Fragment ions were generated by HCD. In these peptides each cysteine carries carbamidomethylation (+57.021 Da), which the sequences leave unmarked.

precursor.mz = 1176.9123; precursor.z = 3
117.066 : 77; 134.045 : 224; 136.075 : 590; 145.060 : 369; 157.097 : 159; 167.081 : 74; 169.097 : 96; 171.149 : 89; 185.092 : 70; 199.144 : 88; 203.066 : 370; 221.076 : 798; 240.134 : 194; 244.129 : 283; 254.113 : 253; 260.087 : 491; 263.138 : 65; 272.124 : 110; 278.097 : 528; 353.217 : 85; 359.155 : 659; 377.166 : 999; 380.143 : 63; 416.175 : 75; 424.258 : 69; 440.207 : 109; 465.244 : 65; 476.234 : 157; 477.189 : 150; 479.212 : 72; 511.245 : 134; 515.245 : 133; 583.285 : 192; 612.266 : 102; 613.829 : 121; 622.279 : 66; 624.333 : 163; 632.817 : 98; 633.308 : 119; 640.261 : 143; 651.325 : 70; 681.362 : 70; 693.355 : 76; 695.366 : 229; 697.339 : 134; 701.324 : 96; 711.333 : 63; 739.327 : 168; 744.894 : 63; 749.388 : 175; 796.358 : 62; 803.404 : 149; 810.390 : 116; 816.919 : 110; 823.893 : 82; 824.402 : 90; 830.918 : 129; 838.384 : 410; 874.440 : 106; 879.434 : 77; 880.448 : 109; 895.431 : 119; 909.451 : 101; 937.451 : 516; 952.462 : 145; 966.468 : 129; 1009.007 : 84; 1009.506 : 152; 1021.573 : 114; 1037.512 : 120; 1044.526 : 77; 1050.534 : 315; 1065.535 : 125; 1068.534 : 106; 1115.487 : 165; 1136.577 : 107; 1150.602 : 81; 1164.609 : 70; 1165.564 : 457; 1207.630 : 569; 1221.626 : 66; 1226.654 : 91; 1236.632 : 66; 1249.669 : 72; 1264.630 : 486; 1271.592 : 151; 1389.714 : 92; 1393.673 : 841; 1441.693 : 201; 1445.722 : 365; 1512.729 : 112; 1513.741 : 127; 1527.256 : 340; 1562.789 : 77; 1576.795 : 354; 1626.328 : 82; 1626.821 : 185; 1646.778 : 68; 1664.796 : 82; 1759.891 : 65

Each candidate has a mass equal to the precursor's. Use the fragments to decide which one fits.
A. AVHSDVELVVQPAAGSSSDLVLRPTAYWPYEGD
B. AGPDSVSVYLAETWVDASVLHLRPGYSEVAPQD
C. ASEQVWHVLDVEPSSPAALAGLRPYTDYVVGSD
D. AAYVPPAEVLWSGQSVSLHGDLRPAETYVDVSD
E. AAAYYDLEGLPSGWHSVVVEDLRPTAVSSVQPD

Candidate C: ASEQVWHVLDVEPSSPAALAGLRPYTDYVVGSD.

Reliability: 0.99
Fragment assignments:
internal-GS-CO	117.066
y1	134.045
Imm-Y	136.075
internal-GS	145.060
internal-VG	157.097
internal-PS-H2O	167.081
internal-PA	169.097
internal-VV-CO	171.149
internal-PS	185.092
internal-VV	199.144
y2-H2O	203.066
y2	221.076
internal-PAA	240.134
internal-VGS	244.129
internal-PSS-H2O	254.113
y3-H2O	260.087
internal-YV	263.138
internal-PSS	272.124
y3	278.097
internal-PAAL	353.217
y4-H2O	359.155
y4	377.166
internal-YTD	380.143
b4	416.175
internal-PAALA	424.258
internal-HVLD	465.244
y5	476.234
internal-TDYV	479.212
b5	515.245
b10^2	583.285
b11^2	632.817
internal-PYTDY	640.261
b12^2	697.339
b6	701.324
internal-PYTDYV	739.327
a7	810.390
b15-H2O^2	823.893
b15-H2O^2 isotope	824.402
b7	838.384
a8	909.451
b8	937.451
b18^2	952.462
b19^2	1009.007
b19^2 isotope	1009.506
b20^2	1044.526
b9	1050.534
y21^2	1068.534
y10	1115.487
b10	1165.564
b23^2	1207.630
a11	1236.632
b11	1264.630
y11	1271.592
b12	1393.673
y13	1441.693
b27^2	1445.722
y14	1512.729
y14 isotope	1513.741
b28^2	1527.256
b29^2	1576.795
b30^2	1626.328
b30^2 isotope	1626.821
b15-H2O	1646.778
b15	1664.796